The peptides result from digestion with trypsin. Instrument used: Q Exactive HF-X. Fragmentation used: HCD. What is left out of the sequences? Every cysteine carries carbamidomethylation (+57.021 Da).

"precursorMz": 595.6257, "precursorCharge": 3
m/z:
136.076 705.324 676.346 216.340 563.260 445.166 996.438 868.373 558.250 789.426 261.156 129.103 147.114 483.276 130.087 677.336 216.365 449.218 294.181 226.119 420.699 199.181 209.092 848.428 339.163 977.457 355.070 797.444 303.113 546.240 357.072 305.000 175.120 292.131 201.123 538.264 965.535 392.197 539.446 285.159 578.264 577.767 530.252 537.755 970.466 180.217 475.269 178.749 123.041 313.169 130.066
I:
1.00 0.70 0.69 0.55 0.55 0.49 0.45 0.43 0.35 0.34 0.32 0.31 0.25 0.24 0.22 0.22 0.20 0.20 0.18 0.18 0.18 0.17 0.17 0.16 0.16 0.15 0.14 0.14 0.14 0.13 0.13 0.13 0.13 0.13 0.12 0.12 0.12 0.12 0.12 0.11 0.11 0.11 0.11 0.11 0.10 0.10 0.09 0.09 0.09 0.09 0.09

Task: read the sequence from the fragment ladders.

The neutral mass calculated from the precursor m/z 595.6257 and charge 3+ is 1783.855 Da.

y ions read from the C-terminal end; the starting point is water plus a proton (19.018):
y1 147.114: +128.096 = K
y2 261.156: +114.042 = N
y3 392.197: +131.041 = M
y4 449.218: +57.021 = G
y5 563.260: +114.042 = N
y6 676.346: +113.086 = L/I
y7 789.426: +113.080 = L/I
MH+ - last y ion: 995.44 = an unresolved gap

b-ion series, N-terminus onward, starting at 1.007 (a proton):
b? 445.166: +444.159 = an unresolved gap
b? 558.250: +113.084 = L/I
b? 705.324: +147.074 = F
b? 996.438: +291.114 = a gap that could be Q + Y

Partial sequence: {444.159}LF{291.114}LLNGMNK. L is written for L/I.

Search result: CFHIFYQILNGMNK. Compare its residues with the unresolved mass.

C(cam)FH accounts for the 444.159 gap (calc. 444.158).
YQ accounts for the 291.114 gap (calc. 291.122).
Whole peptide: calculated 1783.854 Da, measured 1783.855.

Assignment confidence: 0.99
Fragment matches: {"129.103": "y1-18", "130.087": "y1-17", "136.076": "immonium Y", "147.114": "y1", "261.156": "y2", "292.131": "internal YQ", "303.113": "internal NGM", "392.197": "y3", "445.166": "b3", "449.218": "y4", "530.252": "a4", "546.240": "y5-17", "558.250": "b4", "563.260": "y5", "676.346": "y6", "705.324": "b5", "789.426": "y7", "996.438": "b7"}